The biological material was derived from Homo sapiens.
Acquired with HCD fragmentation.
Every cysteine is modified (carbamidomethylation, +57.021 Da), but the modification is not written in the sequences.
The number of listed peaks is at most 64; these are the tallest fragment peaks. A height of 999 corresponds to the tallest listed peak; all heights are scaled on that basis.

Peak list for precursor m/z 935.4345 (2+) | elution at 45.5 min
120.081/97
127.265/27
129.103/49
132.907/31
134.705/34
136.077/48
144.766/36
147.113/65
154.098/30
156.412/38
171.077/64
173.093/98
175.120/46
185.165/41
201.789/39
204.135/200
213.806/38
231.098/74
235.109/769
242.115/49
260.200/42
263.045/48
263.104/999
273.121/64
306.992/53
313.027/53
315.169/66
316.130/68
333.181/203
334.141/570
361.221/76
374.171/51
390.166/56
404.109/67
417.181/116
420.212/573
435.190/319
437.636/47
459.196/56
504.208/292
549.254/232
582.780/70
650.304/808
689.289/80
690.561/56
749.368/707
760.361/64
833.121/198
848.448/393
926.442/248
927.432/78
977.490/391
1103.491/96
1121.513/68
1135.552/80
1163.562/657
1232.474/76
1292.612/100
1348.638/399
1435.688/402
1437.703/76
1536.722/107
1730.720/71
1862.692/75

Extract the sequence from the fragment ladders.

The precursor appears at m/z 935.4345 with charge 2+; its neutral mass is 1868.854 Da.

y series, C-terminal residue first, counted from water plus a proton (19.018):
y1 147.113: +128.095 = K
y2 204.135: +57.022 = G
y3 333.181: +129.046 = E
y4 420.212: +87.031 = S
y5 549.254: +129.042 = E
y6 650.304: +101.050 = T
y7 749.368: +99.064 = V
y8 848.448: +99.080 = V
y9 977.490: +129.042 = E
y10 1163.562: +186.072 = W
y12 1348.638: +185.076 = tentatively A + N, or G + Q, order unknown
y13 1435.688: +87.050 = S
y14 1536.722: +101.034 = T
From: last y ion; to: whole peptide (MH+); difference: 333.14 = tentatively F + W, order unknown

b series, read from the N-terminus, starting from a proton (1.007):
b2 263.104: +262.097 = tentatively D + F, or M + M, order unknown
b3 334.141: +71.037 = A
b4 435.190: +101.049 = T

From these steps alone: [262.097]ATS[185.076]WEVVTESEGK.

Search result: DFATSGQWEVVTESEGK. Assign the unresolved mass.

262.097: DF, 262.095 by calculation
185.076: GQ, 185.080 by calculation
Calculated mass 1868.843 Da; observed 1868.854 Da.

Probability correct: 0.99
Labelled peaks: b2+ 263.104, y6+ 650.304, a2+ 235.109, y7+ 749.368, y10+ 1163.562, y4+ 420.212, b3+ 334.141, y13+ 1435.688, y12+ 1348.638, y8+ 848.448, y9+ 977.490, b4+ 435.190, b5-H2O+ 504.208, precursor-H2O++ 926.442, y5+ 549.254, y3+ 333.181, y2+ 204.135, b4-H2O+ 417.181, y14+ 1536.722, internal AT 173.093, imm F 120.081, b10-H2O+ 1103.491, b7-H2O+ 689.289, internal TE 231.098, b3-H2O+ 316.130, b10+ 1121.513, y3-H2O+ 315.169, y1+ 147.113, y14-NH3++ 760.361, internal SGQ 273.121, internal TSGQ 374.171, y1-H2O+ 129.103